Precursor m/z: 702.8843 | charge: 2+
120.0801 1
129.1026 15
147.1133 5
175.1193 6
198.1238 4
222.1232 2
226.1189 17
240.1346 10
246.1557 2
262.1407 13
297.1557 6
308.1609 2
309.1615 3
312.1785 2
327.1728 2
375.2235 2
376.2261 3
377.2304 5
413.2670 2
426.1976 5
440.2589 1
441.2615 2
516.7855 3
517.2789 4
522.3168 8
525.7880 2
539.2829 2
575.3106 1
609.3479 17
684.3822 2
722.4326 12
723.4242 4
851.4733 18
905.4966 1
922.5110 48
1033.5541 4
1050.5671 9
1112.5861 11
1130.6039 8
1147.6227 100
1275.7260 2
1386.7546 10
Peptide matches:
* EKPQAEISPIHR - 99%
Chemical formula: C61H101N19O19; Calculated mass: 1403.7521 Da; Precursor error: +1.4 ppm; Intensity explained: 76%
Matched peaks: y1 at 175.1193 | int PQ-CO at 198.1238 | int PQ at 226.1189 | b2-H2O at 240.1346 | int PQA at 297.1557 | y2 at 312.1785 | int PQAE at 426.1976 | y9-H2O^2 at 516.7855 | y9-NH3^2 at 517.2789 | y4 at 522.3168 | y9^2 at 525.7880 | int PQAEI at 539.2829 | y5 at 609.3479 | y6 at 722.4326 | y7 at 851.4733 | y8 at 922.5110 | y9-NH3 at 1033.5541 | y9 at 1050.5671 | y10-NH3 at 1130.6039 | y10 at 1147.6227 | y11 at 1275.7260

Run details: Species listed for the study: Spodoptera frugiperda and Trichoplusia ni. The digestion used trypsin. The peak lists were processed by MaxQuant, which moves fragments of known charge to their 1+ m/z.